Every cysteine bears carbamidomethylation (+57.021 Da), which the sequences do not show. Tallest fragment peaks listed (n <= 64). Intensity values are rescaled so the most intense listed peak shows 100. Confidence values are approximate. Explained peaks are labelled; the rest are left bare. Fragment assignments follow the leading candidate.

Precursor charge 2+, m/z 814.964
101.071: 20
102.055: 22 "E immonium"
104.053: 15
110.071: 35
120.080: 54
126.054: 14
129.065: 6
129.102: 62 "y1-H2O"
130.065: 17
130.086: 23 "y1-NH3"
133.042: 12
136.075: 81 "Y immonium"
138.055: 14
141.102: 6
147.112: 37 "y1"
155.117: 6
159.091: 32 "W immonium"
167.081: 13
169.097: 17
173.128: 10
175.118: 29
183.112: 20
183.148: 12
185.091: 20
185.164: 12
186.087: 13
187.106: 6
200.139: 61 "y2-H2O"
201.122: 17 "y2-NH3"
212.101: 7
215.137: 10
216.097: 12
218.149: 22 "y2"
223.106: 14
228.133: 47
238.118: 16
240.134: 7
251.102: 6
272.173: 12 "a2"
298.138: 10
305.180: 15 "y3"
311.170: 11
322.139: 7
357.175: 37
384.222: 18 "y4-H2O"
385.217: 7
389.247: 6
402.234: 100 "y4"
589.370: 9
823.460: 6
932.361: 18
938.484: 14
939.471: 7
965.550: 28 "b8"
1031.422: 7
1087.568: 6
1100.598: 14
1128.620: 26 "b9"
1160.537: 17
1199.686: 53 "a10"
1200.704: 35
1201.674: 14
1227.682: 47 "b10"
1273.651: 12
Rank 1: WLIRGPLEYVPSAK
Match probability: 90%
Intensity explained: 48%; Cleavages seen: 6 of 13; Source protein: Major vault protein (Mvp, Q9EQK5); Residues: 357-370; Stretches of unproven order: W1-E8

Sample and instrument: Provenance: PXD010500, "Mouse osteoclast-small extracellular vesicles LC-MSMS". Sample organism: Mus musculus. The proteins had been digested by trypsin. MS instrument: Q Exactive.